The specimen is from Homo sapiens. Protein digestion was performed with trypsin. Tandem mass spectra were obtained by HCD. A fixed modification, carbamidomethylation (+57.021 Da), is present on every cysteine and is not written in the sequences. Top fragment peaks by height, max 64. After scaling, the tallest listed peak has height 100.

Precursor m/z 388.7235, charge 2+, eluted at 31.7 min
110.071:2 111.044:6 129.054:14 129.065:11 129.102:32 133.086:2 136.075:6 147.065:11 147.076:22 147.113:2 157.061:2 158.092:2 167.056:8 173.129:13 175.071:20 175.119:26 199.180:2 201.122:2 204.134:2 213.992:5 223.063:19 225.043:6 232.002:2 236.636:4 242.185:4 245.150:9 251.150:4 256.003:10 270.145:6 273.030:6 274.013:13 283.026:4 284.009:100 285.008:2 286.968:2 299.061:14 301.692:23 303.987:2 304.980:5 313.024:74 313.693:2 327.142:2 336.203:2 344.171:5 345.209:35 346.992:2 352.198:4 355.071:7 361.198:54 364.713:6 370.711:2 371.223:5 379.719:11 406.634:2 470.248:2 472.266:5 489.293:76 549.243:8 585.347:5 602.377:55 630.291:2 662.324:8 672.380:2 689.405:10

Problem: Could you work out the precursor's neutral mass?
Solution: (m/z − 1.00728) × 2 = 775.432 Da.

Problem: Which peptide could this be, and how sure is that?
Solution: {"SSLKWR": "secure, 99%"}

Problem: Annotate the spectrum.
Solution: 175.12 [y(1)] | 361.20 [y(2)] | 489.29 [y(3)] | 602.38 [y(4)] | 301.69 [y(4)++] | 689.41 [y(5)] | 345.21 [y(5)++] | 175.07 [b(2)] | 158.09 [y(1)-NH3] | 344.17 [y(2)-NH3] | 472.27 [y(3)-NH3] | 585.35 [y(4)-NH3] | 672.38 [y(5)-NH3] | 336.20 [y(5)-H2O++] | 157.06 [b(2)-H2O] | 270.15 [b(3)-H2O] | 147.08 [a(2)] | 379.72 [p-H2O++] | 173.13 [internal-SL-CO] | 201.12 [internal-SL] | 242.19 [internal-LK]

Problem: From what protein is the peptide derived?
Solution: Beta,beta-carotene 15,15'-dioxygenase (BCO1, Q9HAY6), residues 444 to 449.